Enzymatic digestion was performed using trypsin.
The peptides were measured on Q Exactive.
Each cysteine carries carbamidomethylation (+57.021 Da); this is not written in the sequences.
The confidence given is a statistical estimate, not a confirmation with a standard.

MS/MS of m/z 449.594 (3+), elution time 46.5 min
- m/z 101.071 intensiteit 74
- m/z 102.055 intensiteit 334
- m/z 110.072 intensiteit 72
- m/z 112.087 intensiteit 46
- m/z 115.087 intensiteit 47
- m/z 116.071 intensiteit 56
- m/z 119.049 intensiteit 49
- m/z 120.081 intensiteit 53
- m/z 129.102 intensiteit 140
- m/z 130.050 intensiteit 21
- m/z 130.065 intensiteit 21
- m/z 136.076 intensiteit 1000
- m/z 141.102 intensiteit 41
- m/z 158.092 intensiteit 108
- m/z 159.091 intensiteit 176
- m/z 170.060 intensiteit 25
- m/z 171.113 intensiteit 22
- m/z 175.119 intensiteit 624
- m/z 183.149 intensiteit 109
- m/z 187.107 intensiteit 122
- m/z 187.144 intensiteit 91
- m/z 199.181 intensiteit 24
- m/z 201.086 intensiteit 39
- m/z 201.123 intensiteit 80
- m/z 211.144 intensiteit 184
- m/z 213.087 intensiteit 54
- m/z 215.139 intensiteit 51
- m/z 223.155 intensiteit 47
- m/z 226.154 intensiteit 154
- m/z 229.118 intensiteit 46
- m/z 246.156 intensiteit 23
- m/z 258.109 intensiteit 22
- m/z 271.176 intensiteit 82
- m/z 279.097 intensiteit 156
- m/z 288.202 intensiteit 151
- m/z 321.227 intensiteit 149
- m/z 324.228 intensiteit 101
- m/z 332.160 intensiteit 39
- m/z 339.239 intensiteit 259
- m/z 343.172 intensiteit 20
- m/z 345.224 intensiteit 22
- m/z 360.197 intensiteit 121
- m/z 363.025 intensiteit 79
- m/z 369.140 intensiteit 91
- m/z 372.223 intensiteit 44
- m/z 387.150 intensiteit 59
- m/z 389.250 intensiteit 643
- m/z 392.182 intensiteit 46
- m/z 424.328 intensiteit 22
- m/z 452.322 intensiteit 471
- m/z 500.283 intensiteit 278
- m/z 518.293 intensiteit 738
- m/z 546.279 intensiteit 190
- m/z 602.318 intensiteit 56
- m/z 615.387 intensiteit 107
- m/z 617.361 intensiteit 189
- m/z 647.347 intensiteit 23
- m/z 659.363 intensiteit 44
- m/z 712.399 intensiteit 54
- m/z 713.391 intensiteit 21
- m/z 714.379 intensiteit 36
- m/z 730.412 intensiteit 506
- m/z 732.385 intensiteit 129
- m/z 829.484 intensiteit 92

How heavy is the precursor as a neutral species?
With 1.00728 as the proton mass, (m/z − 1.00728) × 3 = 1345.760 Da.

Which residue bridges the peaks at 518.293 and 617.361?
The interval measures 99.068 and matches valine (V), residue mass 99.068.

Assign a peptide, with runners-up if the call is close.
KPIIYDVETLR
Certainty: 0.99
Alternatives: none close

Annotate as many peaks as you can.
Imm-E 102.055
Imm-R-NH3 112.087
Imm-Y 136.076
y1-NH3 158.092
y1 175.119
int. PI-CO 183.149
int. TL-CO 187.144
int. VE-CO 201.123
int. PI 211.144
int. TL 215.139
b2 226.154
int. VE 229.118
y2-NH3 271.176
int. YD 279.097
y2 288.202
b3-H2O 321.227
int. PII 324.228
b3 339.239
y3-NH3 372.223
y3 389.250
int. IYD 392.182
a4 424.328
b4 452.322
y4-H2O 500.283
y4 518.293
int. PIIYD 602.318
b5 615.387
y5 617.361
b6-H2O 712.399
b6-NH3 713.391
y6-H2O 714.379
b6 730.412
y6 732.385
b7 829.484

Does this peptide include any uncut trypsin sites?
Missed cleavages: none.

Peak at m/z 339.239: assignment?
m/z: 339.239 | Ion: b3 | Description: the first 3 residues (KPI), charge 1+

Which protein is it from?
Acyl-CoA thioesterase 2 (tesB, P0AGG3), residues 72 to 82.

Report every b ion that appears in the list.
b2, b3, b4, b5, b6 and b7.